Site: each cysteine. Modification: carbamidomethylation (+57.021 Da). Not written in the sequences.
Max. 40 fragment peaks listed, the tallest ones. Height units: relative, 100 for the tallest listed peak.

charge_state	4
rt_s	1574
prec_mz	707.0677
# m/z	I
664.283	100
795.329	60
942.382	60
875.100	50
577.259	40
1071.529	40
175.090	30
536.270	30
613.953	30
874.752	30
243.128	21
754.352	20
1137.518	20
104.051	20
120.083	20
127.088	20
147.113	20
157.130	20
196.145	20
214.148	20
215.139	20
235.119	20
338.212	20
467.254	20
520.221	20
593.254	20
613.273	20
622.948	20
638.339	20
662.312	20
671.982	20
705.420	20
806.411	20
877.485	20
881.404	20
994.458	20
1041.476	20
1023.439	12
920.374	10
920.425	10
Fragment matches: 520.221 [y4] | 577.259 [y5] | 664.283 [y6] | 795.329 [y7] | 942.382 [y8] | 1041.476 [y9] | 1023.439 [y9-18] | 338.212 [b3-17] | 467.254 [b4-17] | 104.051 [immonium M] | 120.083 [immonium F]
Likeliest peptide: QIIEEMENSGHKIDCVFMSGGQCR (confidence 90%)
Mods: only the fixed ones; Formula: C115H185N35O40S4; Monoisotopic mass: 2824.2401 Da; Mass error: +0.6 ppm; Matched intensity: 38%; Cleavages seen: 6 of 23; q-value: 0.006; Stretches of unproven order: Q1-C15, G21-R24

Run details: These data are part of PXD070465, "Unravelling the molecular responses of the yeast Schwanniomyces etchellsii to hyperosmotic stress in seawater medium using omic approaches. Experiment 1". Recorded for this sample: organism: Schwanniomyces etchellsii; strain: CECT 11406; material: yeast cells. Enzymatic digestion was performed using trypsin. The peptides were measured on TripleTOF 6600+.